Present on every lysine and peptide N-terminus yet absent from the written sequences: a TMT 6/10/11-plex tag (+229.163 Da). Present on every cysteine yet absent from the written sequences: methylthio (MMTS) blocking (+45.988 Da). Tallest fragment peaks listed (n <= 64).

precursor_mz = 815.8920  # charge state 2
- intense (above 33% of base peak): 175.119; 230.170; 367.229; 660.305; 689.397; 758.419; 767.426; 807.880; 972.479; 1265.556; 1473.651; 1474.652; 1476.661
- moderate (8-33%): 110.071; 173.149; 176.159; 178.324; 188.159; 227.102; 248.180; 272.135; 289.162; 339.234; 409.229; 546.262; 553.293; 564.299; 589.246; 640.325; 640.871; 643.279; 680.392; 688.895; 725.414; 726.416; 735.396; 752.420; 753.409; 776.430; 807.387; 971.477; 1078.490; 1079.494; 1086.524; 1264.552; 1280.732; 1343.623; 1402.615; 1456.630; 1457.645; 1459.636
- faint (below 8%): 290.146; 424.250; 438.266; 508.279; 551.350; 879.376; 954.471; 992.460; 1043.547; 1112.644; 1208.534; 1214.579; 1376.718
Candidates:
  HGESLW(diox)NQENR: strong
Molecular formula: C65[13C]4H104N21[15N]O24 | Precursor error: -0.2 ppm | Bond coverage: 9 of 10 | Protein: Phosphoglycerate mutase 2 (Pgam2, O70250) | Taxon: Mus musculus | Residues the ladder does not order: Q8-E9
Fragment annotation:
- y1, 175.119
- y2, 289.162
- y4, 546.262
- y5, 660.305
- y8, 1078.490
- y10, 1264.552
- b1, 367.229
- b2, 424.250
- b3, 553.293
- b4, 640.325
- b5, 753.409
- b6, 971.477
- y2-NH3, 272.135
- y5-NH3, 643.279
- b5-H2O, 735.396
- a1, 339.234
- a5, 725.414
- imm H, 110.071
- intact tag, 230.170

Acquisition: The sample was prepared from Mus musculus. Peptides were produced with trypsin as the protease. Tandem mass spectra were obtained on Orbitrap Fusion Lumos.